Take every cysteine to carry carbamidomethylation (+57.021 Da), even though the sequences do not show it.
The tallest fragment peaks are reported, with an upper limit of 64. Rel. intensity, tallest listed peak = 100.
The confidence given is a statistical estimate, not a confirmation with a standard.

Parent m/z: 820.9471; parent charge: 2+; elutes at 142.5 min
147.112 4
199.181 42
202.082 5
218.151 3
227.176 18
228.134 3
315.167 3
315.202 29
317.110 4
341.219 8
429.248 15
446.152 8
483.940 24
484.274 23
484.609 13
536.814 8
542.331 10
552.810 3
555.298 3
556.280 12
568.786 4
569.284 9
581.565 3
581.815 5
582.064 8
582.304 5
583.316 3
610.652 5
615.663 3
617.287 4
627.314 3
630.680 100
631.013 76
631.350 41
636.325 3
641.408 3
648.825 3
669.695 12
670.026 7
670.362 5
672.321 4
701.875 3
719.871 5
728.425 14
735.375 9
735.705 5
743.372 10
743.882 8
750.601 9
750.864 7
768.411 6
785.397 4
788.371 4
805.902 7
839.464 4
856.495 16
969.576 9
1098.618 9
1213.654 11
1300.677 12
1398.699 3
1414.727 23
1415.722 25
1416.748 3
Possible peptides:
1. IINSDEIQSVLNPAK, probability 90%
2. IINSDEIQSIVNPAK, probability 10%
Modifications: none
Calculated monoisotopic mass: 1639.8781 Da
Precursor mass error: +0.9 ppm
Share of listed intensity explained: 37%
Bond coverage: 13 of 14
Protein match: RL4e, ribosomal protein 4e 60S large ribosomal subunit (RL4e, B8C239)
Location: 282-296
Neutral mass: 1639.880 Da
Residues the ladder does not order: none
Ions assigned for the first candidate: {"y1": 147.11, "a2": 199.18, "y2": 218.15, "b2": 227.18, "internal INS": 315.17, "y3": 315.20, "internal NSD": 317.11, "b3": 341.22, "y4": 429.25, "internal NSDE": 446.15, "y5": 542.33, "y6": 641.41, "b6": 672.32, "y7": 728.43, "b7": 785.40, "y8-NH3": 839.46, "y8": 856.50, "y9": 969.58, "y10": 1098.62, "y11": 1213.65, "y12": 1300.68, "y13": 1414.73, "y13 isotope": 1415.72}

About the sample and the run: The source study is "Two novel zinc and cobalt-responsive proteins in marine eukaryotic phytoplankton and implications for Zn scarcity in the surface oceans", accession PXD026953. Experimental condition: organism: Thalassiosira pseudonana; strain: CCMP1335; material: whole cells; treatment: zinc added (no cobalt); time: log phase; medium: EDTA-buffered trace metal seawater medium. Cleavage enzyme: trypsin. Source instrument: Q Exactive.